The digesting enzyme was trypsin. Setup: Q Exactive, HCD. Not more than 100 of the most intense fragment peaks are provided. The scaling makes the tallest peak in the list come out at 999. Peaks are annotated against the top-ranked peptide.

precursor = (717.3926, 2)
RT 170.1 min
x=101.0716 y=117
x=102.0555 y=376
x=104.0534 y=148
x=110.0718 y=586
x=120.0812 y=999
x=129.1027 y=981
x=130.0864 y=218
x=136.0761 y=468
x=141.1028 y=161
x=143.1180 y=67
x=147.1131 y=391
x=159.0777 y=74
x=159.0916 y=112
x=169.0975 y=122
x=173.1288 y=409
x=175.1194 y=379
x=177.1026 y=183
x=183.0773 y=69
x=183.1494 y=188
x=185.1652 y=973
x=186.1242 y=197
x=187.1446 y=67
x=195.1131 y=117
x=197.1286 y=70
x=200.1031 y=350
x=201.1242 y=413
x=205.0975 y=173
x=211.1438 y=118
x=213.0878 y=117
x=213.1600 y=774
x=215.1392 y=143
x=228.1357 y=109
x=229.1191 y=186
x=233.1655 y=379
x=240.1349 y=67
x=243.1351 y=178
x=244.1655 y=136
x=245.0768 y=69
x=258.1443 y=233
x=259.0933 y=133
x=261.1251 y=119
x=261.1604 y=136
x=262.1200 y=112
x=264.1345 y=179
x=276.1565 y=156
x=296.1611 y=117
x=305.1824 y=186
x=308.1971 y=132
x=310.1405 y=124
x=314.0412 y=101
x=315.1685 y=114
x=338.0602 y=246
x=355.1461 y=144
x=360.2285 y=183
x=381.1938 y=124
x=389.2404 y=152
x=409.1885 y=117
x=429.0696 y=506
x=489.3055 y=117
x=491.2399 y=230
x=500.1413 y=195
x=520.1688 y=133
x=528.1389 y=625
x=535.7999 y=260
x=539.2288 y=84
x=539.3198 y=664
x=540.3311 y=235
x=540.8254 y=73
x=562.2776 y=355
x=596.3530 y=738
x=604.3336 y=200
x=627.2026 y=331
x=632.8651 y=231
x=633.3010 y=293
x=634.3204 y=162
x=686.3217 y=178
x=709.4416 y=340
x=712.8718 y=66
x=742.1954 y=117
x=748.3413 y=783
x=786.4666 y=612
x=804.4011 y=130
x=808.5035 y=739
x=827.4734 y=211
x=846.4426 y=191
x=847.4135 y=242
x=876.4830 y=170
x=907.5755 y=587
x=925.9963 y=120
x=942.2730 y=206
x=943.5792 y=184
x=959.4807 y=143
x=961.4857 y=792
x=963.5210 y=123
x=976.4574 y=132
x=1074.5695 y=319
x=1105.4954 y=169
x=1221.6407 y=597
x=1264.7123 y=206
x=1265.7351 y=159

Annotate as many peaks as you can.
ion	m/z
imm(F)	120.0812
y1-H2O	129.1027
a2	185.1652
y9	961.4857
b2	213.1600
y11	1221.6407
y1	147.1131
imm(E)	102.0555
y10	1074.5695
y1-NH3	130.0864
y6	604.3336
y3	305.1824
b3	360.2285
y5	489.3055

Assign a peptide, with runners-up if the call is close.
IVFIDEIDAIGTK
How sure: probable, 90%
Other contenders: none

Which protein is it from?
26S proteasome regulatory subunit 4 (PSMC1, Q90732, Gallus gallus), residues 281 to 293 (shared; other genes: 9).